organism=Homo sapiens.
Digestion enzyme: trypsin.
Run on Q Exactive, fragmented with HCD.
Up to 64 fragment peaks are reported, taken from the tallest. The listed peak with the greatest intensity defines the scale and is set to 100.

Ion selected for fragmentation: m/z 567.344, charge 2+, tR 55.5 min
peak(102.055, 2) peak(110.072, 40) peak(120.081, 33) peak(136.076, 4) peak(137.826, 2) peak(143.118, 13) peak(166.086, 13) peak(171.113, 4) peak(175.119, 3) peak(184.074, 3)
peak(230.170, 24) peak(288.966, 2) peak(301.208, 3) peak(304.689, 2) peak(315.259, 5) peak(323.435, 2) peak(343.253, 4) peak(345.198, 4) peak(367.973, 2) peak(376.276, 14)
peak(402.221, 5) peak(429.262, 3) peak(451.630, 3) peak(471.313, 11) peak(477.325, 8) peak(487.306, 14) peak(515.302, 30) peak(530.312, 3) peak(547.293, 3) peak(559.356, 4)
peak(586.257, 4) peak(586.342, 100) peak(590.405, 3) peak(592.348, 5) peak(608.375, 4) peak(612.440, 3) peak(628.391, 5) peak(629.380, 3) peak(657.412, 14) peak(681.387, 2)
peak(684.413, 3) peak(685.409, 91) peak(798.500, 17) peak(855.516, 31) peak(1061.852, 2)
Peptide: (+229.16)-DGIAVIGIF [0.55]; (+229.16)-DGLAVLGIF [0.45]
Neutral mass: 1132.673 Da
Fragment annotation under the best match: imm. F at 120.081, internal GI-CO at 143.118, y1 at 166.086, internal GI at 171.113, intact tag at 230.170, b1 at 345.198, b2 at 402.221, a3 at 487.306, b3 at 515.302, b4 at 586.342, a5 at 657.412, b5 at 685.409, b6 at 798.500, b7 at 855.516